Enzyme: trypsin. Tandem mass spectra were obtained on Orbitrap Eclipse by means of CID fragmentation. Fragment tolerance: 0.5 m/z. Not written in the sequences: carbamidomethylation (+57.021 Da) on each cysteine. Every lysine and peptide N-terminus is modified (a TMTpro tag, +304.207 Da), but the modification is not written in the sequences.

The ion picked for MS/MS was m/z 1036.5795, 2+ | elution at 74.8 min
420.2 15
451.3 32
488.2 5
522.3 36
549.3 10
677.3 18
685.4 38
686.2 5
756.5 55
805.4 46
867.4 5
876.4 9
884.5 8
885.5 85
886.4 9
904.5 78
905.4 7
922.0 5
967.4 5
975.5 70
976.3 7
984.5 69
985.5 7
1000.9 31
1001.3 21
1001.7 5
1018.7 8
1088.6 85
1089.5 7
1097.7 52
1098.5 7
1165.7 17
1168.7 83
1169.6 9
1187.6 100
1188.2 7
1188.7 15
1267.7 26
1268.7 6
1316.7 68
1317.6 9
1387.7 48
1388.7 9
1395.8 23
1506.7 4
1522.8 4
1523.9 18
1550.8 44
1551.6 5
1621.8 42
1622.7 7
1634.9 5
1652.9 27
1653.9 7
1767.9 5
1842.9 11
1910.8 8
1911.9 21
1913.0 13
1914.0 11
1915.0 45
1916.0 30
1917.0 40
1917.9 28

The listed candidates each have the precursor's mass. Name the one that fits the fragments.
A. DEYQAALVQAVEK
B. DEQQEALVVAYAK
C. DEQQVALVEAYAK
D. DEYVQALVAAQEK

The peptide is DEQQVALVEAYAK (C).

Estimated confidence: very strong
Assignments: 451.3: y1; 522.3: y2; 685.4: y3; 756.5: y4; 885.5: y5; 984.5: y6; 1097.7: y7; 1168.7: y8; 1267.7: y9; 1395.8: y10; 1523.9: y11; 1652.9: y12; 420.2: b1; 549.3: b2; 677.3: b3; 805.4: b4; 904.5: b5; 975.5: b6; 1088.6: b7; 1187.6: b8; 1316.7: b9; 1387.7: b10; 1550.8: b11; 1621.8: b12; 867.4: y5-H2O; 1506.7: y11-NH3; 1634.9: y12-H2O; 876.4: a5; 1522.8: a11; 905.4: b5 isotope; 976.3: b6 isotope; 985.5: y6 isotope; 1089.5: b7 isotope; 1098.5: y7 isotope; 1268.7: y9 isotope; 1317.6: b9 isotope; 1388.7: b10 isotope; 1622.7: b12 isotope; 1653.9: y12 isotope